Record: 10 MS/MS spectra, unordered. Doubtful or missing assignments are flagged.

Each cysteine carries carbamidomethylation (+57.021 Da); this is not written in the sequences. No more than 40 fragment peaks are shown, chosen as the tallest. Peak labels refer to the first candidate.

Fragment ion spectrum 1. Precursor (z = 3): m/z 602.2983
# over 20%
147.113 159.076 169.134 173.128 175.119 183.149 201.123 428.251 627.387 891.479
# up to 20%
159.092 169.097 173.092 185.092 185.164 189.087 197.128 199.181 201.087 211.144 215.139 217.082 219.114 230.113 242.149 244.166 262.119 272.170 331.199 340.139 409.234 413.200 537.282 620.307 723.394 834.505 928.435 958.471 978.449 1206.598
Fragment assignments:
175.119	y1 +R
272.170	y2 +P
409.234	y3 +H
537.282	y4 +Q
723.394	y6 +VS
891.479	y8 +PA
159.076	b2 +SA
413.200	PVSE internal
ID: SAEDPVSEVPAVSQHPR, 90%
Chemical formula: C76H121N23O28
Bonds covered: 7 of 16
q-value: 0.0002
From protein: Adenomatous polyposis coli protein (APC, P25054)
Organism: Homo sapiens

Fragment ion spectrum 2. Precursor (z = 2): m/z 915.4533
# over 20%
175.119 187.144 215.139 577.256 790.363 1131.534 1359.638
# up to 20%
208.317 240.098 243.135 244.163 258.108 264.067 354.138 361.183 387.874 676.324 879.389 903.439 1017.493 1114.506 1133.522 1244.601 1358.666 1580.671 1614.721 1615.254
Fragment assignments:
175.119	y1 +R
361.183	y3 +AD
577.256	y5 +SE
676.324	y6 +V
790.363	y7 +N
903.439	y8 +L
1017.493	y9 +N
1131.534	y10 +N
1244.601	y11 +I
1358.666	y12 +N
215.139	b2 +TI
1114.506	y10-NH3
187.144	a2
240.098	EQ-H2O internal
243.135	IE internal
258.108	EQ internal
ID: TIEQNINNLNVSEADR, 99%
Chemical formula: C74H124N24O30
Bonds covered: 11 of 15
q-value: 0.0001
From protein: Condensin complex subunit 2 (NCAPH, Q15003)
Organism: Homo sapiens

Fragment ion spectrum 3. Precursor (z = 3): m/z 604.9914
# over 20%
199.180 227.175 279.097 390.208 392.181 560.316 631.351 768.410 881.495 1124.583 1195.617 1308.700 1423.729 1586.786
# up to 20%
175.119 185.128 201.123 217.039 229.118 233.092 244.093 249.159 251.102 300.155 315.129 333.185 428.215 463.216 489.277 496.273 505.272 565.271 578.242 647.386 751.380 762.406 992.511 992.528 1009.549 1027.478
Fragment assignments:
175.119	y1 +R
333.185	y3 +AS
390.208	y4 +G
489.277	y5 +V
560.316	y6 +A
631.351	y7 +A
768.410	y8 +H
881.495	y9 +L
1009.549	y10 +Q
1124.583	y11 +D
1195.617	y12 +A
1308.700	y13 +L
1423.729	y14 +D
1586.786	y15 +Y
227.175	b2 +LL
751.380	y8-NH3
992.528	y10-NH3
496.273	y10-H2O 2+
199.180	a2
185.128	LA internal
201.123	DL-CO internal
229.118	DL internal
244.093	DQ internal
251.102	YD-CO internal
279.097	YD internal
300.155	DLA internal
315.129	ADQ internal
392.181	LYD internal
428.215	LADQ internal
463.216	YDLA internal
ID: LLYDLADQLHAAVGASR, 99%
Chemical formula: C80H129N23O25
Bonds covered: 14 of 16
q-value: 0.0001
From protein: Electron transfer flavoprotein subunit alpha, mitochondrial (ETFA, P13804)
Organism: Homo sapiens

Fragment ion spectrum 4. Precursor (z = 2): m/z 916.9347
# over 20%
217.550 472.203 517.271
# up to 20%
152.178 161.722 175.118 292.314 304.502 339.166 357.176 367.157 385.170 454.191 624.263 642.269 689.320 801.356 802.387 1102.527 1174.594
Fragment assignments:
175.118	y1 +R
517.271	y5
689.320	y7 +GD
385.170	b4
472.203	b5 +S
367.157	b4-H2O
454.191	b5-H2O
642.269	b7-H2O
357.176	a4
ID: [-17.0265]-QSSVSSTASVNLGDPGSTR, 90%
Chemical formula: C73H121N23O32
Bonds covered: 5 of 18
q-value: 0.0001
From protein: Erbin (ERBIN, Q96RT1)
Organism: Homo sapiens

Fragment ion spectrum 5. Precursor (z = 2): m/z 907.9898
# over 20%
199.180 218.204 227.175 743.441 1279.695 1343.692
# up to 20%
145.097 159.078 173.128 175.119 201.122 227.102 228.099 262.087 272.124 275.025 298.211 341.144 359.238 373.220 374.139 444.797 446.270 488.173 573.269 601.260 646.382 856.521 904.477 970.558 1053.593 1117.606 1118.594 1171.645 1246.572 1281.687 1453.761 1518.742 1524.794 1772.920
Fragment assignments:
175.119	y1 +R
359.238	y3 +AL
446.270	y4 +S
646.382	y6 +TV
743.441	y7 +P
856.521	y8 +L
970.558	y9 +N
1117.606	y10 +M[+15.9949]
1343.692	y12 +PE
227.175	b2 +II
298.211	b3 +A
1279.695	y12-CH4SO
1453.761	y14-CH4SO
1524.794	y15-CH4SO
199.180	a2
159.078	AS internal
173.128	TV-CO internal
201.122	TV internal
227.102	PE internal
262.087	M[+15.9949]N internal
272.124	SSP internal
374.139	PEM[+15.9949] internal
601.260	PEM[+15.9949]NL internal
ID: IIASSPEM[+15.9949]NLPTVSALR, 99%
Chemical formula: C78H135N21O26S
Bonds covered: 11 of 16
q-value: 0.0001
From protein: Pyrroline-5-carboxylate reductase 2 (PYCR2, Q96C36)
Organism: Homo sapiens

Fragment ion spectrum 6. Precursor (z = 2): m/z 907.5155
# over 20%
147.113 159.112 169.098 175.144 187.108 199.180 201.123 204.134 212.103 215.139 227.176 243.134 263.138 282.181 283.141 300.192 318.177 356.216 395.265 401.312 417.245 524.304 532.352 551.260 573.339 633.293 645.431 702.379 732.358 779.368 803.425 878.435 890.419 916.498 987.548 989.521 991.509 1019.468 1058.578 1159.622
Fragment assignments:
147.113	y1 +K
204.134	y2 +G
318.177	y3 +N
417.245	y4 +V
573.339	y6 +GV
702.379	y7 +E
803.425	y8 +T
987.548	y10 +AL
1058.578	y11 +A
1159.622	y12 +T
187.108	b2 +SV
300.192	b3 +L
169.098	b2-H2O
282.181	b3-H2O
395.265	b4-H2O
524.304	b5-H2O
159.112	a2
199.180	LL-CO internal
215.139	LT internal
227.176	LL internal
243.134	LE internal
356.216	LLE internal
ID: SVLLELTAALTEGVVNGK, 99%
Chemical formula: C80H140N20O27
Bonds covered: 12 of 17
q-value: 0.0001
From protein: GTPase Era, mitochondrial (ERAL1, O75616)
Organism: Homo sapiens

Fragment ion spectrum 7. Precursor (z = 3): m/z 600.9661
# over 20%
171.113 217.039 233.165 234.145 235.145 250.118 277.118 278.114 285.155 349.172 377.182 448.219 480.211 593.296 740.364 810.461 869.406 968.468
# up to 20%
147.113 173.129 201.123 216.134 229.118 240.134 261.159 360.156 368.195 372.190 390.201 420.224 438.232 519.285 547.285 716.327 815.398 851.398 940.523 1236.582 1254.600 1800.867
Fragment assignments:
147.113	y1 +K
234.145	y2 +S
349.172	y3 +D
480.211	y4 +M
593.296	y5 +I
740.364	y6 +F
869.406	y7 +E
968.468	y8 +V
1254.600	y12
171.113	b2 +AV
285.155	b3 +N
448.219	b4 +Y
547.285	b5 +V
216.134	y2-H2O
851.398	y7-H2O
1236.582	y12-H2O
815.398	b9-H2O
420.224	a4
173.129	TV-CO internal
201.123	TV internal
229.118	VE internal
233.165	FI-CO internal
250.118	NY-CO internal
261.159	FI internal
277.118	EF internal
278.114	NY internal
360.156	IMD internal
372.190	EFI-H2O internal
377.182	VNY internal
390.201	EFI internal
ID: AVNYVGAGTVEFIMDSK, 99%
Chemical formula: C80H125N19O26S
Bonds covered: 12 of 16
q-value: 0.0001
From protein: Methylcrotonoyl-CoA carboxylase subunit alpha, mitochondrial (MCCC1, Q96RQ3)
Organism: Homo sapiens

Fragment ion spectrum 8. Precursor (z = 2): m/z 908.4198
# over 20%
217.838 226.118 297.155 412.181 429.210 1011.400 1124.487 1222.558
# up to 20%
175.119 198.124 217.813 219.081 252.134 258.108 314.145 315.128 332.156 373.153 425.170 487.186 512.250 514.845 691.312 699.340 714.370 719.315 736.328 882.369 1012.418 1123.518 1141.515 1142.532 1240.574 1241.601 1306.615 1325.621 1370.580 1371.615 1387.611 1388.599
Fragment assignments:
332.156	y3 +QAN
429.210	y4 +P
258.108	b2 +QE
315.128	b3 +G
736.328	b7
1141.515	b10 +YEL
1240.574	b11 +V
1387.611	b12 +M[+15.9949]
314.145	y3-H2O
412.181	y4-NH3
425.170	b4-H2O
719.315	b7-NH3
882.369	b8-NH3
1011.400	b9-NH3
1123.518	b10-H2O
1124.487	b10-NH3
1222.558	b11-H2O
1370.580	b12-NH3
198.124	PQ-CO internal
226.118	PQ internal
297.155	PQA internal
373.153	M[+15.9949]PQ internal
487.186	GHYE internal
ID: QEGQVGHYELVM[+15.9949]PQAN, 90%
Chemical formula: C77H118N22O27S
Bonds covered: 7 of 15
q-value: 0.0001
From protein: NF-kappa-B-repressing factor (NKRF, O15226)
Organism: Homo sapiens

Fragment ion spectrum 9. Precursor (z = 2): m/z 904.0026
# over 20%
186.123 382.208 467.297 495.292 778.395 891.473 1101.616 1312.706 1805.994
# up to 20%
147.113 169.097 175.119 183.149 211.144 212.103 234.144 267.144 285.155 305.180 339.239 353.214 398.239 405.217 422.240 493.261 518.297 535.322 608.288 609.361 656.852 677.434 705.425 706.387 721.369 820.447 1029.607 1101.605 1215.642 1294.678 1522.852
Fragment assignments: none
ID: unknown

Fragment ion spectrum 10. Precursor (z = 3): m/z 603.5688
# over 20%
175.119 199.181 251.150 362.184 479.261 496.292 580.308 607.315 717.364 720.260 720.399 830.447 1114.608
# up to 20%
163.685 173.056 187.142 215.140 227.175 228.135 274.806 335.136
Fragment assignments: none
ID: not identified

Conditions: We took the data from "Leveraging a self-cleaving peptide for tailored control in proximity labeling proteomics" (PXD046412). The sample comes from Homo sapiens. The sample: material: cells; extract: streptavidin pull-down of biotinylated proteins. enzyme=trypsin. Instrument for these spectra: Q Exactive HF. Peaks come from MaxQuant's processed lists, in which most multiply charged fragments are given as 1+.